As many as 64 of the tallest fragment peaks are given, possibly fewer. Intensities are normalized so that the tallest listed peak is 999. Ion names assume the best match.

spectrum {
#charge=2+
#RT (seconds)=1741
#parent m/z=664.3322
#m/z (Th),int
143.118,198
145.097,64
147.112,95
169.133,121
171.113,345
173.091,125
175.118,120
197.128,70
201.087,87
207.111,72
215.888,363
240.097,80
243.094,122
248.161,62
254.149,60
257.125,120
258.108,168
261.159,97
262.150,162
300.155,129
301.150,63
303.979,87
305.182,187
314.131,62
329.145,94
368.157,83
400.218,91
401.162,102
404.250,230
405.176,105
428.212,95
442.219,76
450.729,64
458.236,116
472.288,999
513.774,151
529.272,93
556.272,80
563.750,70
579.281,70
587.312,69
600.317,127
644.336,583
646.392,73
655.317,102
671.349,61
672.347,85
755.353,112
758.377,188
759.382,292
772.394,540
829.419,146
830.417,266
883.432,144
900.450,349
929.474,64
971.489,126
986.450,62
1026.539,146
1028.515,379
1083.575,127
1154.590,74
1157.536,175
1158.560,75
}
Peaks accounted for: y1 (175.118), y2 (262.150), y4 (472.288), y5 (587.312), y6 (644.336), y7 (772.394), y8 (900.450), y8^2 (450.729), y9 (971.489), y10 (1028.515), y11^2 (579.281), b2 (171.113), b3 (300.155), b5 (428.212), b6 (556.272), y8-NH3 (883.432), y8-NH3^2 (442.219), a2 (143.118), a5 (400.218), AE internal (201.087), AEG-H2O internal (240.097), QQ internal (257.125), AEG internal (258.108), AEGA internal (329.145)
Top candidate: VAEGAQQGDPLSR
Probability correct: 99%
Not ruled out: none found
PTMs: none
Monoisotopic mass: 1326.6528 Da
Cleavages seen: 10 of 12
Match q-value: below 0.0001
Source protein: N-acetyl-D-glucosamine kinase (NAGK, Q3SZM9)
Location: 220-232
Organism: Bos taurus
Measured neutral mass: 1326.650 Da
Order taken from the database: V1-A2, P10-L11
Further peaks fit a co-eluting peptide: TAAGPVASAAAPGER (2+, m/z 663.34): b2 (173.091), b4 (301.150), y4 (458.236), y5 (529.272), y7 (671.349), y8 (758.377), y9 (829.419)

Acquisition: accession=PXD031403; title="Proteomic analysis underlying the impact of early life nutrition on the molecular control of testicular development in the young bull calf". Species of origin: Bos taurus. Sample conditions: material: testes parenchyma. Protease for the digest: trypsin. Run on Q Exactive, fragmented with HCD.